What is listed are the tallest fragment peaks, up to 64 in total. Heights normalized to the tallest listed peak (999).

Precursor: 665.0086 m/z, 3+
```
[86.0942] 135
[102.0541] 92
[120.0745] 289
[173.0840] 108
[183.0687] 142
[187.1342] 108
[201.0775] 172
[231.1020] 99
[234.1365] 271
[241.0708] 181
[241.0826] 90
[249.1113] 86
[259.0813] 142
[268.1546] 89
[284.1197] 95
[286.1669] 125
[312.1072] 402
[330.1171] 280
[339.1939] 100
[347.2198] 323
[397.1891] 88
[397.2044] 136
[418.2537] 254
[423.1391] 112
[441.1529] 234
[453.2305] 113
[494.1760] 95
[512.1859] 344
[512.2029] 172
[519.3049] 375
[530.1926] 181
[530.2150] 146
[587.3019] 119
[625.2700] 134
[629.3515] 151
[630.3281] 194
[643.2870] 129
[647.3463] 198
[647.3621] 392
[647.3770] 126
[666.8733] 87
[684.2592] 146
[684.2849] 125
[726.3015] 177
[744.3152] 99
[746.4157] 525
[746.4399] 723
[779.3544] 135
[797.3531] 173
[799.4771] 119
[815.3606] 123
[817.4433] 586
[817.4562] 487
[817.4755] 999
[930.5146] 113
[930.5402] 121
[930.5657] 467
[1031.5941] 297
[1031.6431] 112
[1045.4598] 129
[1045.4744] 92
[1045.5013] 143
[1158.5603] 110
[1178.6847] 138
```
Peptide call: no confident match

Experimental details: The study profiles the whole proteomes of 7 Helicobacter pylori strains by LC-MS/MS. It searches the data against a non-redundant tryptic peptide database built from 52 sequenced H. pylori genomes, so that strains without a sequenced genome can also be analysed. Strains are clustered by proteome profile and compared with genome-based clustering, and phosphorylation sites are identified. The sample: organism: Helicobacter pylori. Digest: trypsin.